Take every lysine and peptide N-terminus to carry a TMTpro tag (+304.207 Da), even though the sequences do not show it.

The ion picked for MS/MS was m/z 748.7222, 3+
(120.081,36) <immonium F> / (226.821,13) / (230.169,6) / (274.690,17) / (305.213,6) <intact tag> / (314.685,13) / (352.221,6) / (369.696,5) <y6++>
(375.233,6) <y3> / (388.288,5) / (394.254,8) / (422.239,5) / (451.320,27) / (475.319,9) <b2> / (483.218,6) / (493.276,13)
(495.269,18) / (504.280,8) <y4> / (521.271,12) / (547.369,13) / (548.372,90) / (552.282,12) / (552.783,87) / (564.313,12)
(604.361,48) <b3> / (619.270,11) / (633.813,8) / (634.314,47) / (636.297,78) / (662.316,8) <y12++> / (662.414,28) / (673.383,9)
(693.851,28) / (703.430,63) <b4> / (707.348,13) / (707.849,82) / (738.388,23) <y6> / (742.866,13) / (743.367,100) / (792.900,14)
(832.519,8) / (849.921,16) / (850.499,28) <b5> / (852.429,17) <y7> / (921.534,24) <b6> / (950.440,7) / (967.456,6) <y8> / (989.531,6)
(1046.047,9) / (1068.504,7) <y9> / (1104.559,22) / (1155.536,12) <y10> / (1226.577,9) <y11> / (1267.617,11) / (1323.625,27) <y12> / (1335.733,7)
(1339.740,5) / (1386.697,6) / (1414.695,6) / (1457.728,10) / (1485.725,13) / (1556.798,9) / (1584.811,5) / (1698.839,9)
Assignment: GIEVFAPASTDNPHEVTR, probability 99%
PTMs: only the fixed ones
Calculated mass: 2243.1507 Da
Precursor error: -2.6 ppm
Bond coverage: 13 of 17
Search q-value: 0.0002
Organism: Bdellovibrio bacteriovorus
Order not fixed by the main ion series: G1-I2, P13-H14, V16-R18
Further peaks fit a co-eluting peptide: RLENGDDYFAVNPK, charge 3, m/z 749.41; its peaks: y1 451.32, y2 548.37, y3 662.41, y5 832.52, b6 989.53, b7 1104.56, b8 1267.62, b9 1414.70, b10 1485.73, b12 1698.84

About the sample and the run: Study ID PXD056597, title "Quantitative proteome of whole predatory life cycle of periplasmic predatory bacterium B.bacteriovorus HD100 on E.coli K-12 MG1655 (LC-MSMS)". Material from Bdellovibrio bacteriovorus HD100 was analysed. The study measures the proteome of the predatory bacterium Bdellovibrio bacteriovorus HD100 across its whole predatory life cycle on Escherichia coli K-12 MG1655 prey, sampling from 15 min to 7 h after mixing, plus attack-phase predator and prey-only controls. Each biological replicate (five in total) was TMTpro 18-plex labelled with a pooled reference, then fractionated at high pH before LC-MS/MS. Sample conditions: strain: HD100 and K-12 MG1655; material: cell pellet; genotype: wild type; medium: Ca/HEPES buffer. Digestion enzyme: trypsin. Analysis was carried out on Orbitrap Fusion Lumos.